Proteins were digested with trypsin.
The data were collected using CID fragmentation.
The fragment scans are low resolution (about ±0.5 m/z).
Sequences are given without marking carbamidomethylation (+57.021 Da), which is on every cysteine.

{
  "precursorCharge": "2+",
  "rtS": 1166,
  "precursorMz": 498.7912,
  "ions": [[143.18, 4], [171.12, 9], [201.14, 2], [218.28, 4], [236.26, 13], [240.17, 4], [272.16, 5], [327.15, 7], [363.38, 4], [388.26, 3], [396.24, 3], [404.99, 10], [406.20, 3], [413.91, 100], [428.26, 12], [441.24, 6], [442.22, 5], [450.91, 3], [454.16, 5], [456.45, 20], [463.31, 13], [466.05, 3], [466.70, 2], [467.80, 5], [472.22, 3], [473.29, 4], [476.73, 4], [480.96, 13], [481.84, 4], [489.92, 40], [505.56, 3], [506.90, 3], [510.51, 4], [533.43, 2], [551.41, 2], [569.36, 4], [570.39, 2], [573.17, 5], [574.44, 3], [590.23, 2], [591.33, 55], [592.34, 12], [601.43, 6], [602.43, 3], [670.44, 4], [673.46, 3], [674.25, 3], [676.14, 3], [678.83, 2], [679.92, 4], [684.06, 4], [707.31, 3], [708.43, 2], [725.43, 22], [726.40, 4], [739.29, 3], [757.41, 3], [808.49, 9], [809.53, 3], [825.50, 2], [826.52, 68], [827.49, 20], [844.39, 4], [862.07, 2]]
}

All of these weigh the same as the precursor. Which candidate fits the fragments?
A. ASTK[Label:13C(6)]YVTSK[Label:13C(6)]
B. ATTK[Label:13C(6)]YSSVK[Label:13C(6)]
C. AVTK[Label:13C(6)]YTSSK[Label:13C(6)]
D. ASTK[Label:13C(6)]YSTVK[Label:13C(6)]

Result: C, AVTK[Label:13C(6)]YTSSK[Label:13C(6)].

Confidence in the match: high, 99%
Fragment matches:
ion	m/z
y_7^2+	413.91
y_7	826.52
y_5	591.33
prec-H2O^2+	489.92
y_6	725.43
y_7 iso1	827.49
y_8^2+	463.31
y_4	428.26
y_5 iso1	592.34
y_7-H2O^2+	404.99
b_2	171.12
y_7-H2O	808.49
y_3	327.15
b_3	272.16
b_6	670.44
y_2	240.17
a_2	143.18
y_6 iso1	726.40
b_5	569.36
b_8	844.39
b_7	757.41
b_4-H2O	388.26
b_5-H2O	551.41